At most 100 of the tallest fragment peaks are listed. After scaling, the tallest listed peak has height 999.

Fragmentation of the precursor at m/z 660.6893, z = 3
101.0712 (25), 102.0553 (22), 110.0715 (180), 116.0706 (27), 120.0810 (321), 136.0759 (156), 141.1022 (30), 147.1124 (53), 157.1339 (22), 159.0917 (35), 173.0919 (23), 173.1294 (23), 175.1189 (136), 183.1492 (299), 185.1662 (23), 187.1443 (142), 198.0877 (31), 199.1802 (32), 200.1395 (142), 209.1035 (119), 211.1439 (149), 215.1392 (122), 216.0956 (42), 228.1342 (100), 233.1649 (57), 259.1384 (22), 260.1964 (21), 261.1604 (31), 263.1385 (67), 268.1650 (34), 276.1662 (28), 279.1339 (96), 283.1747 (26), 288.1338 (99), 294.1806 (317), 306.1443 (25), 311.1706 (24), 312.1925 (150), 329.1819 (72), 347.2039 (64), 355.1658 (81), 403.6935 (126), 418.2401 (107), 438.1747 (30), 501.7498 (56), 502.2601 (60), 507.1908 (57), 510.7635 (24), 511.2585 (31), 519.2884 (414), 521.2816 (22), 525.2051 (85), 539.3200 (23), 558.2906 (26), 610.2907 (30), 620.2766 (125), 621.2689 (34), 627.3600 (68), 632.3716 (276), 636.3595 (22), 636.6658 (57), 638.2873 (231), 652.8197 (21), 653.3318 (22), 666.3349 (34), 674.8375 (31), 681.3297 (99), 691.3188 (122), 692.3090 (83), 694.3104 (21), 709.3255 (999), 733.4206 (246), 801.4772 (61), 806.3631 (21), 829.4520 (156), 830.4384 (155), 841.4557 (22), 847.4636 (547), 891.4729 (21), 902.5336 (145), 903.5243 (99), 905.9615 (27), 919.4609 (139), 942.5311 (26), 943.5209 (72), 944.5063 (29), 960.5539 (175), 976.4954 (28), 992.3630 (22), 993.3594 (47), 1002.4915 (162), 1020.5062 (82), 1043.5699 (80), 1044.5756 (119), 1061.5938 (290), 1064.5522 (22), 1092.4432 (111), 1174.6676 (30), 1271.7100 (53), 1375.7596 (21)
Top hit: HANDSLAPITLNTITAATR [confident]
Modifications: none
Calculated monoisotopic mass: 1979.0436 Da
Cleavages seen: 17 of 18
Protein: Electron transfer flavoprotein subunit alpha, mitochondrial (ETFA, P13804)
Protein positions: 28-46
Measured neutral mass: 1979.046 Da
Peak assignments:
- 709.33: b7
- 847.46: y8
- 519.29: y5
- 294.18: int PIT-18
- 183.15: int PI-28
- 1061.59: y10
- 632.37: y6
- 733.42: y7
- 638.29: b6
- 110.07: imm H
- 960.55: y9
- 1002.49: b10-18
- 829.45: y16^2+
- 830.44: y8-17
- 312.19: int PIT
- 211.14: int PI
- 187.14: int IT-28
- 200.14: int LN-28
- 919.46: b9
- 175.12: y1
- 403.69: b8^2+
- 620.28: b6-18
- 215.14: int IT
- 691.32: b7-18
- 209.10: b2
- 1044.58: y10-17
- 418.24: y4
- 228.13: int LN
- 681.33: a7
- 525.21: b5
- 1020.51: b10
- 355.17: b7^2+
- 1043.57: y10-18
- 329.18: int TLN
- 943.52: y9-17
- 627.36: y12-18^2+
- 347.20: y3
- 502.26: y5-17
- 507.19: b5-18
- 501.75: b10-18^2+
- 216.10: int NT
- 666.33: b13-17^2+
- 621.27: b6-17
- 198.09: int NT-18
- 674.84: b13^2+
- 610.29: a6
- 438.17: b4
- 1174.67: y11
- 276.17: y2
- 942.53: y9-18
- 558.29: b11-18^2+
- 311.17: int TLN-18
- 510.76: b10^2+
- 539.32: int PITLN
- 173.09: int TA
- 259.14: y2-17
- 891.47: a9

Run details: Sample source (organism): Homo sapiens. Experimental condition: method: Q Exactive, LC-MS/MS. For these spectra the fragmentation method was HCD.